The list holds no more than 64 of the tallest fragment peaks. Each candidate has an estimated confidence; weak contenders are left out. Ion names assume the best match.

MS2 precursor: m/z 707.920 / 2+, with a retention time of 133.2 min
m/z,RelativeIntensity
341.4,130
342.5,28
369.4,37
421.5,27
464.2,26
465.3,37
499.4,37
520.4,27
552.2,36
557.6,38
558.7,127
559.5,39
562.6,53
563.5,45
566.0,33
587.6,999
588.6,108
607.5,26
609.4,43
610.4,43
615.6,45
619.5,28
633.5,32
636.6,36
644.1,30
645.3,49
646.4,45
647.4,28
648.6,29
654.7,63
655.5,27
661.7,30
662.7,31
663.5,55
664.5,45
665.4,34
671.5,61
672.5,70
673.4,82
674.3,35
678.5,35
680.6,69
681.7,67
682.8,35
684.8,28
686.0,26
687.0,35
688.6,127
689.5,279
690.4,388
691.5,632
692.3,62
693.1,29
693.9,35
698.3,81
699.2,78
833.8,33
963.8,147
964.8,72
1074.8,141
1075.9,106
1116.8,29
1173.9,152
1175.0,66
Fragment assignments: 341.4 [y3], 963.8 [y9], 1173.9 [y11], 587.6 [y11++], 648.6 [b6], 1074.8 [b10], 636.6 [y6-H2O], 964.8 [y9 iso1], 1075.9 [b10 iso1], 1175.0 [y11 iso1]
Top candidate: (fo)-NVPLPVIAELPPK, 85%; anything else, 15%
Share of listed intensity explained: 34%
Cleavages seen: 4 of 12
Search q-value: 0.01
Observed mass: 1413.825 Da
Residues whose order the peaks leave open: N1-V2, P3-L4, P5-V6, I7-L10, P11-K13

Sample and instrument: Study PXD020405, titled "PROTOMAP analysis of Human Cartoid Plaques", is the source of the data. Organism(s): Homo sapiens. The sample: material: carotid atherosclerotic plaque tissue; clinical group: carotid atherosclerosis; method: SDS-PAGE in-gel tryptic digest, label-free LC-MS/MS; fraction: gel band 7. enzyme=trypsin. The peptide ions were fragmented by CID. Fragments were measured at unit resolution, so match them within 0.5 m/z.